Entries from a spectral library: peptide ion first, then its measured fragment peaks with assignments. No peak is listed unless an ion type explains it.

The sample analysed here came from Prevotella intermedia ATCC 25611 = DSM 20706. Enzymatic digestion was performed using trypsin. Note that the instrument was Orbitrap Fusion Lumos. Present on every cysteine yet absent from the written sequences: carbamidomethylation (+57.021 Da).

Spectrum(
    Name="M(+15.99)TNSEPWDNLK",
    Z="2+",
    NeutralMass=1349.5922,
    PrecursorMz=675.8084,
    MZ=[129.102,130.086,147.113,185.092,189.087,217.082,221.095,231.080,249.090,256.145,260.197,284.139,363.133,374.240,386.703,399.166,432.154,450.165,489.267,513.209,551.212,561.197,579.208,626.293,754.387,755.374,772.399,883.430,901.441,988.473,1085.491,1102.518,1203.559],
    I=[12,6,13,6,7,9,14,4,37,4,6,6,7,16,4,7,6,6,14,9,4,5,4,9,4,8,100,7,9,20,8,21,5],
    ann=["y(1)-H2O","y(1)-NH3","y(1)","b(2)-CH4SO","SE-CO internal","SE internal","a(2)","b(2)-H2O","b(2)","PW-CO internal","y(2)","PW internal","b(3)","y(3)","y(6)++","PWD internal","b(4)-H2O","b(4)","y(4)","PWDN internal","a(5)","b(5)-H2O","b(5)","PWDNL internal","y(6)-H2O","y(6)-NH3","y(6)","y(7)-H2O","y(7)","y(8)","y(9)-NH3","y(9)","y(10)"]
)
Probability: 0.90